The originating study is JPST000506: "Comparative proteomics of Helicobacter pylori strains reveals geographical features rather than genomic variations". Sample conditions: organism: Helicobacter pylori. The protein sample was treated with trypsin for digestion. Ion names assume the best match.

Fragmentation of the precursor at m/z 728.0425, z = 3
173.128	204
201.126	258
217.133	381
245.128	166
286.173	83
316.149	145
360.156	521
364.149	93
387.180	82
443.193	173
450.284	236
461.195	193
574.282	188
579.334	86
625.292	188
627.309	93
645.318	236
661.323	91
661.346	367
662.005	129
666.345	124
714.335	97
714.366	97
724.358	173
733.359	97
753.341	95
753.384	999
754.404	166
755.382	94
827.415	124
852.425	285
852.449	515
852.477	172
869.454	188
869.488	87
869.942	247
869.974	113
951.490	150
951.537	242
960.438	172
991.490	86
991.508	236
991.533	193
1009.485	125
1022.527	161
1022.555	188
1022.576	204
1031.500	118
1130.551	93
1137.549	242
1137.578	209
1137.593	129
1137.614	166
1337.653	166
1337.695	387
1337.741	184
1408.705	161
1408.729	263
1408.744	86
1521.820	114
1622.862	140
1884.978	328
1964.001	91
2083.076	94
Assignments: 173.128 a(2) | 201.126 b(2) | 217.133 y(3)-NH3²⁺ | 245.128 int PF | 316.149 int SID | 360.156 int PFD | 364.149 int FDT | 450.284 y(3) | 579.334 y(4) | 661.323 b(6) | 661.346 y(18)³⁺ | 666.345 y(5) | 753.384 y(6) | 827.415 b(8)-H2O | 852.449 y(7) | 869.454 y(16)²⁺ | 951.537 y(8) | 991.508 y(18)²⁺ | 1022.555 y(9) | 1137.593 y(10) | 1337.695 y(12) | 1408.744 y(13) | 1521.820 y(14) | 1622.862 y(15) | 1884.978 y(17) | 1964.001 y(18)-H2O | 2083.076 y(19)
Candidates: {"VTPFDTLASIDAVVSSEFRK": "near certain, 99%"}
Mods: none | Elemental formula: C98H156N24O32 | Theoretical neutral mass: 2181.1317 Da | Matched intensity: 53% | Bonds covered: 16 of 19 | Neutral mass: 2181.106 Da